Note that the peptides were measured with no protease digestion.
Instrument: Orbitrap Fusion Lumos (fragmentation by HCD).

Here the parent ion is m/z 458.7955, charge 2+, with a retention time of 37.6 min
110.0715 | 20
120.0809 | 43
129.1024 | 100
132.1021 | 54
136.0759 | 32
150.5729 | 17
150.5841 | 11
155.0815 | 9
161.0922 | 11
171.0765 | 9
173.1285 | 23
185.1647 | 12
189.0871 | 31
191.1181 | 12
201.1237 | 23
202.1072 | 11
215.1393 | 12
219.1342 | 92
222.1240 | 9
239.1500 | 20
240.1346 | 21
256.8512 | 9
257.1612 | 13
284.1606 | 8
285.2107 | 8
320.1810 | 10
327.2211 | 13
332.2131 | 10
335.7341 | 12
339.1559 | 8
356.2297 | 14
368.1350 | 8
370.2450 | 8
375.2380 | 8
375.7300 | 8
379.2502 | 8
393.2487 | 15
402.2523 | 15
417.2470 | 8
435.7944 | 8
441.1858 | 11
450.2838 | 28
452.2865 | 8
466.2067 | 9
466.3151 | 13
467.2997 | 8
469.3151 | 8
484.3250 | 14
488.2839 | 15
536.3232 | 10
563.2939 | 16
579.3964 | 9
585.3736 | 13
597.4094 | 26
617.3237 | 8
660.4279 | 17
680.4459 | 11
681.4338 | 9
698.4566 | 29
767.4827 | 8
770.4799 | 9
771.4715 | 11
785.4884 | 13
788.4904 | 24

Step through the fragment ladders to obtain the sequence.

Since the precursor at m/z 458.7955 has charge 2+, its neutral mass is 915.576 Da.

y series, C-terminal residue first, counted from water plus a proton (19.018):
y1 132.1021: +113.0843 = L/I
y2 219.1342: +87.0321 = S
y3 320.1810: +101.0468 = T
y? 660.4279: +340.2469 = an unassigned stretch
y? 788.4904: +128.0625 = Q
Last y ion to whole peptide (MH+): 128.09 = K

b series, N-terminal residue first, counted from a proton (1.007):
b2 257.1612: +256.1539 = possibly K + Q (order not shown)
b4 484.3250: +227.1638 = possibly K + V (order not shown)
b5 597.4094: +113.0844 = L/I
b6 698.4566: +101.0472 = T
b7 785.4884: +87.0318 = S
Remaining mass between the last b ion and MH+ - H2O: 113.08 = L/I

Partial sequence: KQ[227.1638]LTSL. Each L may be isoleucine.

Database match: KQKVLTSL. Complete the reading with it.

227.1638 = KV (calculated 227.163)
Calculated mass 915.575 Da; observed 915.576 Da.

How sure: almost certain
Explained peaks: y2 = 219.1342; y1 = 132.1021; internal-TS = 189.0871; b6 = 698.4566; p-NH3++ = 450.2838; b5 = 597.4094; y7 = 788.4904; y2-H2O = 201.1237; b2-NH3 = 240.1346; b2-H2O = 239.1500; y6 = 660.4279; b7++ = 393.2487; b4 = 484.3250; internal-QKV = 356.2297; b4-H2O = 466.3151; b2 = 257.1612; b7 = 785.4884; internal-LT = 215.1393; internal-TS-CO = 161.0922; b6-H2O = 680.4459; y3 = 320.1810; internal-TS-H2O = 171.0765; b6-NH3 = 681.4338; y7-H2O = 770.4799; b5-H2O = 579.3964; internal-QKVL = 469.3151; b4-NH3 = 467.2997; b7-H2O = 767.4827